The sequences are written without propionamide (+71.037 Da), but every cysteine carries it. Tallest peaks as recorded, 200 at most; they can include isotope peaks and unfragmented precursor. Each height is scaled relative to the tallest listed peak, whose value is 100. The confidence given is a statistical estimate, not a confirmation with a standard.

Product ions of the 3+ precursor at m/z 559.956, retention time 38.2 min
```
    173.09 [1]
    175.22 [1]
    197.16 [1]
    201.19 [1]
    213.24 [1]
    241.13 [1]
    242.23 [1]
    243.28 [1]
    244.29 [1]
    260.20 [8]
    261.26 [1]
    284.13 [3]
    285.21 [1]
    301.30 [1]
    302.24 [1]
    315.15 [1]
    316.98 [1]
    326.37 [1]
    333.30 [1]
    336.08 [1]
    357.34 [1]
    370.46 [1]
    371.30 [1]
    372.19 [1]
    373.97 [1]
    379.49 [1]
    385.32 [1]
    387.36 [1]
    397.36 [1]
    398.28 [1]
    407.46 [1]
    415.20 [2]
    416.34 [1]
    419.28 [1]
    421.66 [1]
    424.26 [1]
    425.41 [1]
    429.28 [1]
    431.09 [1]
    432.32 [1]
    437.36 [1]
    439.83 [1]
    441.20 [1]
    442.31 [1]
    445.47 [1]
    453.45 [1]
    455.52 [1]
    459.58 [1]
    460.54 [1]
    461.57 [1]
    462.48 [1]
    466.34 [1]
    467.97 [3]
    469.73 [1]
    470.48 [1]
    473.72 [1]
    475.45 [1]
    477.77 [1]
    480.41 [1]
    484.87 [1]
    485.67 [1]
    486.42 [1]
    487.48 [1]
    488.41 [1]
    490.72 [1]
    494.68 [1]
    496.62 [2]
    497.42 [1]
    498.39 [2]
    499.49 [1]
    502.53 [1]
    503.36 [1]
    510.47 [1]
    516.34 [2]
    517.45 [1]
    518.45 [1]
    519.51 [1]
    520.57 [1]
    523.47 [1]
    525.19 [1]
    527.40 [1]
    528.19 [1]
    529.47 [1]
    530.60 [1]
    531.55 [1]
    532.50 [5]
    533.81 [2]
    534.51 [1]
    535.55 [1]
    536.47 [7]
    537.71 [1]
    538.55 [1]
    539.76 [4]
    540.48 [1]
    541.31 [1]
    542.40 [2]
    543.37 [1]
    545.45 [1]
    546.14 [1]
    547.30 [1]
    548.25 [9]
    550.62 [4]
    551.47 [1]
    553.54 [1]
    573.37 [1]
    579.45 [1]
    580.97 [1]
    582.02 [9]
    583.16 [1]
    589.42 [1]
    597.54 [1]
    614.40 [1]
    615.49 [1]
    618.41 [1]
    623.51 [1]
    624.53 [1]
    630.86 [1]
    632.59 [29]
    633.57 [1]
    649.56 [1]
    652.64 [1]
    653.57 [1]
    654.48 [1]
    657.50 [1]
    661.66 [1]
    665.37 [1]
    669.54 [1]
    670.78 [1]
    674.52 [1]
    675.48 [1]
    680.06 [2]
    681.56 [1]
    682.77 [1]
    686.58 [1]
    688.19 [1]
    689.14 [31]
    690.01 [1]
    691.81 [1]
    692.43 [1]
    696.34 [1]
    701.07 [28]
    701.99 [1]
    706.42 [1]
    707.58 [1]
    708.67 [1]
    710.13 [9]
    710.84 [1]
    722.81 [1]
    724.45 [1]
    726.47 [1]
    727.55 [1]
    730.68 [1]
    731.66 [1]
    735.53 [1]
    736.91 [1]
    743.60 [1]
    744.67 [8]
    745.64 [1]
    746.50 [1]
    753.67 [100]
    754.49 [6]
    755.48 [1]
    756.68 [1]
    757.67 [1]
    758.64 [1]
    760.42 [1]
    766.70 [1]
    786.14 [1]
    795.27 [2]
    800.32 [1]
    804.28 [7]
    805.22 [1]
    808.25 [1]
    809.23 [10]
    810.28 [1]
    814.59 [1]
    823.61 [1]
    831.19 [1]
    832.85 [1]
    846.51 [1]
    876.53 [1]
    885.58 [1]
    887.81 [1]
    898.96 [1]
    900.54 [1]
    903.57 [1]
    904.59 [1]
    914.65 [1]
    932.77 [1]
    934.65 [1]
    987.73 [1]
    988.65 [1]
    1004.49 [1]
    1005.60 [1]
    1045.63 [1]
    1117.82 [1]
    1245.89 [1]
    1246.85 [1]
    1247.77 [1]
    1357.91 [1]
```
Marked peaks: 260.20 y2 | 467.97 y8++ | 532.50 y9++ | 582.02 y10++ | 689.14 y12++ | 753.67 y13++ | 804.28 y14++ | 536.47 y14+++ | 415.20 b4 | 710.13 b13++ | 680.06 y12-H2O++ | 284.13 b3-H2O | 701.07 b13-H2O++ | 632.59 y11++ or y5 | 744.67 y13-H2O++ or b7 | 416.34 b4 iso1
Suggested sequence: ATELTVESTNEKDLK, very high, 99%
Modifications: none
Formula: C70H120N18O29
Theoretical neutral mass: 1676.8469 Da
Share of listed intensity explained: 69%
Cleavages seen: 8 of 14
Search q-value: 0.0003
From protein: Cell wall binding protein cwp2 (cwp2, Q183M5)
Protein positions: 297-311
Neutral mass: 1676.846 Da

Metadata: Organism of origin: Clostridioides difficile 630. Cleaved with trypsin. For these measurements the instrument was LTQ Orbitrap Velos and fragmentation was done by CID. Fragment tolerance: 0.5 m/z.